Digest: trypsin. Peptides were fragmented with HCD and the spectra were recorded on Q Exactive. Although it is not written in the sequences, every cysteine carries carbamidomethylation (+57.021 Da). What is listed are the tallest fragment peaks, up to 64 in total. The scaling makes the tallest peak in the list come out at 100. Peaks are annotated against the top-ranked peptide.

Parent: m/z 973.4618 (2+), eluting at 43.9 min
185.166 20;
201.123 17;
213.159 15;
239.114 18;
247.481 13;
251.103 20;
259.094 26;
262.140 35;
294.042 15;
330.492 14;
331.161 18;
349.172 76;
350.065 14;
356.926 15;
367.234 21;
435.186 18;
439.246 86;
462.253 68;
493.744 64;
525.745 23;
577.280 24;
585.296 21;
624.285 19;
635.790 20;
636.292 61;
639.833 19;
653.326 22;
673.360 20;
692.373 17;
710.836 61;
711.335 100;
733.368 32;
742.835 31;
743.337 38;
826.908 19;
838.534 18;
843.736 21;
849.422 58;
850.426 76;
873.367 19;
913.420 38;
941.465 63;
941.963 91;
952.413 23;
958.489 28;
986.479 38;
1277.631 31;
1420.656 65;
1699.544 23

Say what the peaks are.
262.140 [y(2)], 349.172 [y(3)], 462.253 [y(4)], 577.280 [y(5)], 733.368 [y(7)], 913.420 [b(7)], 525.745 [b(8)^2], 635.790 [b(10)^2], 742.835 [b(12)^2], 331.161 [y(3)-H2O], 849.422 [b(7)-CH4SO], 986.479 [b(8)-CH4SO], 1420.656 [b(12)-CH4SO], 439.246 [a(3)], 941.465 [parent-CH4SO^2], 435.186 [YGVD internal], 743.337 [b(12)^2+i], 941.963 [parent-CH4SO^2+i]

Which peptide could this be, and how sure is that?
RFYM[Oxidation]GLEHYGVDLSDK (confidence 99%)